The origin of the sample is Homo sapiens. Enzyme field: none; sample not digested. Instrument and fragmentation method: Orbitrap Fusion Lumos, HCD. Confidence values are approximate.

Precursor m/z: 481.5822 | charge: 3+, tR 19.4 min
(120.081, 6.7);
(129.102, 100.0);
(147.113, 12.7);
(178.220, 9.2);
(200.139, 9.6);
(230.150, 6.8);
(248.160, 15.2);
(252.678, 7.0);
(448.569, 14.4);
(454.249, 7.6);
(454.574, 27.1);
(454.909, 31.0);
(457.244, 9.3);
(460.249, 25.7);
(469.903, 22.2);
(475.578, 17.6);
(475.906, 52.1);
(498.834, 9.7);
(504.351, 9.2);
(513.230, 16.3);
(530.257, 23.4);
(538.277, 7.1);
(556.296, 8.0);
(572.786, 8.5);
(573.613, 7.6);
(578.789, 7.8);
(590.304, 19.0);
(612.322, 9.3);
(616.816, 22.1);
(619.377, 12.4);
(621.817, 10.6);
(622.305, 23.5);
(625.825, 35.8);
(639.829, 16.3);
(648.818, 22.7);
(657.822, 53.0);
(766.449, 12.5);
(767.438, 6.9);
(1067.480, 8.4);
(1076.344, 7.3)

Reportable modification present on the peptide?
Yes. To be listed: oxidation on M6.

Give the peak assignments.
y1 147.113 | y2 248.160 | y4 504.351 | y4++ 252.678 | y5 619.377 | y6 766.449 | y7++ 457.244 | y9++ 578.789 | y10++ 622.305 | y11++ 657.822 | b2 200.139 | b5 530.257 | b9 1067.480 | b11++ 648.818 | y1-H2O 129.102 | y2-H2O 230.150 | y10-CH4SO++ 590.304 | y11-CH4SO++ 625.825 | b5-NH3 513.230 | p-CH4SO+++ 460.249 | p-H2O+++ 475.578 | p-NH3+++ 475.906 | Imm-F 120.081

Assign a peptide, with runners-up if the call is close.
KASQDM[+15.9949]FDKKTK
Certainty: very strong

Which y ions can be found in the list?
y1, y2, y4, y5, y6, y7, y9, y10 and y11.

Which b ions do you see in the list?
b2, b5, b9 and b11.

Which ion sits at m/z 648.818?
At m/z 648.818 the ion is b11++, which denotes the first 11 residues (KASQDMFDKKT), charge 2+.